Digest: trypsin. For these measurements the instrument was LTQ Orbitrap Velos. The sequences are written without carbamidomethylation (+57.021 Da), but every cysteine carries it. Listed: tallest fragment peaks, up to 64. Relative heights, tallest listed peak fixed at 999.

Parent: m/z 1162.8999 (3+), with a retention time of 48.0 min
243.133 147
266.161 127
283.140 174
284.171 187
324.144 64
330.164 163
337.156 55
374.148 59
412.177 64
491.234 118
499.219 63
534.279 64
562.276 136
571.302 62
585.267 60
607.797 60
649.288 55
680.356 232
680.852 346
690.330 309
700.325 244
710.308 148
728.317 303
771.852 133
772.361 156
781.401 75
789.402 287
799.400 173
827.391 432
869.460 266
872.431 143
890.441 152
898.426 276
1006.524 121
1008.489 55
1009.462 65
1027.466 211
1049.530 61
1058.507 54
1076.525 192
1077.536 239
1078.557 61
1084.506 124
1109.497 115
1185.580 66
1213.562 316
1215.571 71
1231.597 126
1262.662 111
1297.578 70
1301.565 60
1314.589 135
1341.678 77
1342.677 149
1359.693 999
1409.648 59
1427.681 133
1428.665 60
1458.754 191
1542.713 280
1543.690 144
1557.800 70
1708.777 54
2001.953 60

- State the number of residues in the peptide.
  32 amino acid residues.

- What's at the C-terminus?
  Lysine, i.e. K.

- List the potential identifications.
    IESSSSHVAEGETLDLNCVVPGQAHAQVTWHK (confidence 99%)

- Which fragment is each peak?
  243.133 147 b2
266.161 127 y2-H2O
283.140 174 internal PGQ
284.171 187 y2
324.144 64 internal WH
330.164 163 b3
337.156 55 ?
374.148 59 internal NCV
412.177 64 ?
491.234 118 internal PGQAH
499.219 63 ?
534.279 64 ?
562.276 136 internal PGQAHA
571.302 62 y4
585.267 60 ?
607.797 60 ?
649.288 55 ?
680.356 232 y12^2
680.852 346 y12^2+i
690.330 309 ?
700.325 244 a7
710.308 148 b7-H2O
728.317 303 b7
771.852 133 b15^2
772.361 156 ?
781.401 75 y6-NH3
789.402 287 ?
799.400 173 a8
827.391 432 b8
869.460 266 y7
872.431 143 ?
890.441 152 ?
898.426 276 b9
1006.524 121 y8
1008.489 55 ?
1009.462 65 b10-H2O
1027.466 211 b10
1049.530 61 ?
1058.507 54 ?
1076.525 192 ?
1077.536 239 ?
1078.557 61 y19-NH3^2
1084.506 124 b11
1109.497 115 ?
1185.580 66 ?
1213.562 316 ?
1215.571 71 ?
1231.597 126 ?
1262.662 111 y11
1297.578 70 ?
1301.565 60 ?
1314.589 135 b13
1341.678 77 y12-H2O
1342.677 149 y12-NH3
1359.693 999 y12
1409.648 59 b14-H2O
1427.681 133 b14
1428.665 60 ?
1458.754 191 y13
1542.713 280 b15
1543.690 144 ?
1557.800 70 y14
1708.777 54 ?
2001.953 60 ?

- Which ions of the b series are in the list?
  b2, b3, b7, b8, b9, b10, b11, b13, b14 and b15.

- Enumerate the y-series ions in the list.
  y2, y4, y7, y8, y11, y12, y13 and y14.

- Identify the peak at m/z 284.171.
  That peak, m/z 284.171, is y2: the last 2 residues (HK), charge 1+.

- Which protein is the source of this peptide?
  Basement membrane-specific heparan sulfate proteoglycan core protein (HSPG2, P98160), residues 2731 to 2762.